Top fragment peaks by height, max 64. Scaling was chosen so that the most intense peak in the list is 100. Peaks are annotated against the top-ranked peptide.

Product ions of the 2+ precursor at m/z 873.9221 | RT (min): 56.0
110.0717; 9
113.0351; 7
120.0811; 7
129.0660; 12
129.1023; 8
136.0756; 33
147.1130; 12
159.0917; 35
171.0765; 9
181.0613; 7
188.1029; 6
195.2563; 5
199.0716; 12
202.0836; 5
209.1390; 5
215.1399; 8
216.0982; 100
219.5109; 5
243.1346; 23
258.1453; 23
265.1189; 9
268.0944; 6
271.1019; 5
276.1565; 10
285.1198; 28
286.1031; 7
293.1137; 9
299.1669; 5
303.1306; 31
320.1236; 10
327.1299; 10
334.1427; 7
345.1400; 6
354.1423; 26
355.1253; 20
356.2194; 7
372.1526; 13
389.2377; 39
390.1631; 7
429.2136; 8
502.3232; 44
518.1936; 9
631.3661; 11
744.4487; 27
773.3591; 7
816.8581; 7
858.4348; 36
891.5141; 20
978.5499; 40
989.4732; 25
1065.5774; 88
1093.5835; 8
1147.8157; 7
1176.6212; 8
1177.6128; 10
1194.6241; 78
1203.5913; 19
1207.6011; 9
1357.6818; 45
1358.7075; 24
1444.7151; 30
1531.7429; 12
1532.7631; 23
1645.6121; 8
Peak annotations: y1 +K 147.11; y2 +E 276.16; y3 +L 389.24; y4 +L 502.32; y5 +E 631.37; y6 +L 744.45; y7 +F 891.51; y8 +S 978.55; y9 +S 1065.58; y10 +E 1194.62; y11 +Y 1357.68; y12 +S 1444.72; y13 +S 1531.74; b2 +TN 216.10; b3 +S 303.13; b4 +S 390.16; y1-H2O 129.10; y2-H2O 258.15; y10-H2O 1176.62; y10-NH3 1177.61; b2-NH3 199.07; b3-H2O 285.12; b3-NH3 286.10; b4-H2O 372.15; a2 188.10; internal NS 202.08; internal LE-CO 215.14; internal LE 243.13; internal YE-CO 265.12; internal YE 293.11; internal LEL 356.22; imm(F) 120.08; imm(Y) 136.08
Possible identities:
1. TNSSYESSFLELLEK, probability 0.90
Formula: C77H119N17O29
Error: -3.6 ppm
Protein: Surfactant-associated protein 2 (SFTA2, Q6UW10)
Protein positions: 36-50
Organism: Homo sapiens
Order not fixed by the main ion series: T1-N2

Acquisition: Organism: Homo sapiens. Frag. method: HCD.